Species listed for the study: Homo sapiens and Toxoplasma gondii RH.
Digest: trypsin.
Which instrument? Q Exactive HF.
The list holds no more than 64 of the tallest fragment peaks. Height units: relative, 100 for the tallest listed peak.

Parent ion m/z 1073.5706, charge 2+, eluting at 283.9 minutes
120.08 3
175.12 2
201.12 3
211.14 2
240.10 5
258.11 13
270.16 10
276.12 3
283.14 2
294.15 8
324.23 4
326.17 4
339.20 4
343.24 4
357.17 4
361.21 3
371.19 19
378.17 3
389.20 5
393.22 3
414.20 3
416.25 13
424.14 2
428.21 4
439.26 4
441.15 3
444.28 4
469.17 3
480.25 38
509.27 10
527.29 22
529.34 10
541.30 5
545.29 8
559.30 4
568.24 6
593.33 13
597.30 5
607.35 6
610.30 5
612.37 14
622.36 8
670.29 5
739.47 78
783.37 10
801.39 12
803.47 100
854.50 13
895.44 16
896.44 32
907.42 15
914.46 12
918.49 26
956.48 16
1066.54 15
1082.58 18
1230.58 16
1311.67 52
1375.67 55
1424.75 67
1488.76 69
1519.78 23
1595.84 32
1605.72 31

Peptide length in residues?
20 amino acid residues.

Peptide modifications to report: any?
Affirmative: oxidation on M19.

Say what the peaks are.
294.15 y2 +M[Oxidation]K; 393.22 y3 +V; 480.25 y4 +S; 593.33 y5 +I; 803.47 y7 +PL; 918.49 y8 +D; 1375.67 y12; 1488.76 y13 +L; 276.12 b3 +TSS; 389.20 b4 +I; 545.29 b6 +VG; 416.25 y4-CH4SO; 529.34 y5-CH4SO; 739.47 y7-CH4SO; 854.50 y8-CH4SO; 1311.67 y12-CH4SO; 1424.75 y13-CH4SO; 258.11 b3-H2O; 371.19 b4-H2O; 527.29 b6-H2O; 361.21 a4; 324.23 PLI internal; 326.17 DPL internal; 439.26 DPLI internal

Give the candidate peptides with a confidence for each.
TSSIVGILNDEVDPLISVM[Oxidation]K - firm

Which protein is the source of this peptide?
26S proteasome regulatory subunit 4 homolog (BN1205_085800, B9Q1S5, Toxoplasma gondii), residues 157 to 176.

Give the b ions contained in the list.
b3, b4 and b6.